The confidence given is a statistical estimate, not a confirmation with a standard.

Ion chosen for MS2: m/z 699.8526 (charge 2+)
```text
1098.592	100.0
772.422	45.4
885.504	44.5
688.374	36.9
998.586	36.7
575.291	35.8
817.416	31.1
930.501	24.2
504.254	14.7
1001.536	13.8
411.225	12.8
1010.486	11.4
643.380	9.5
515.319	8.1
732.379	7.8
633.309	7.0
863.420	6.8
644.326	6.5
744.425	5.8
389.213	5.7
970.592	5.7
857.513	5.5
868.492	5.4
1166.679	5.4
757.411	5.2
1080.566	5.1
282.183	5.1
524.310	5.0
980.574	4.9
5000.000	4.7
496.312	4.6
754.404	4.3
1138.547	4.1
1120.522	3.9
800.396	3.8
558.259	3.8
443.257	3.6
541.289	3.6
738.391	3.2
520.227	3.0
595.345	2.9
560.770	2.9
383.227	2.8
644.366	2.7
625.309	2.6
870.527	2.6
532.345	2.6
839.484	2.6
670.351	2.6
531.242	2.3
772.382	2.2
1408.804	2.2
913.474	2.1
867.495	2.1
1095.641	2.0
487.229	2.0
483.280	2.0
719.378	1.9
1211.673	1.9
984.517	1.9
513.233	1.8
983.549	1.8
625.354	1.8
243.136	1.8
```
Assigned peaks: 520.227 = y4, 633.309 = y5, 732.379 = y6, 863.420 = y7, 1010.486 = y8, 1138.547 = y9, 560.770 = y9-H2O²⁺
Shortlist:
- FIQFMVLDEEK: 90%
PTMs: none | Elemental formula: C65H99N13O19S | Calculated mass: 1397.6901 Da | Mass error: +0.4 ppm | Backbone bonds with an ion: 6 of 10 | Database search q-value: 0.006 | Observed mass: 1397.691 Da | Order not fixed by the main ion series: F1-I2, D8-K11
Probable second peptide in the scan: KLSSVQELIPALELANSQR, 3+, precursor 699.39. Ions: 504.254 = y4, 515.319 = b5, 575.291 = y5, 643.380 = b6, 688.374 = y6, 772.422 = b7, 817.416 = y7, 885.504 = b8, 930.501 = y8, 998.586 = b9, 1001.536 = y9, 1095.641 = b10, 1098.592 = y10, 1166.679 = b11, 1211.673 = y11, 1408.804 = b13

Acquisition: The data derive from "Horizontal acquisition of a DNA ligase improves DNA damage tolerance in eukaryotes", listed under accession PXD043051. The sample was prepared from Adineta vaga. Sample details: material: whole animal soluble protein extract. Digestion protease: trypsin. Tandem mass spectra were obtained on timsTOF Pro.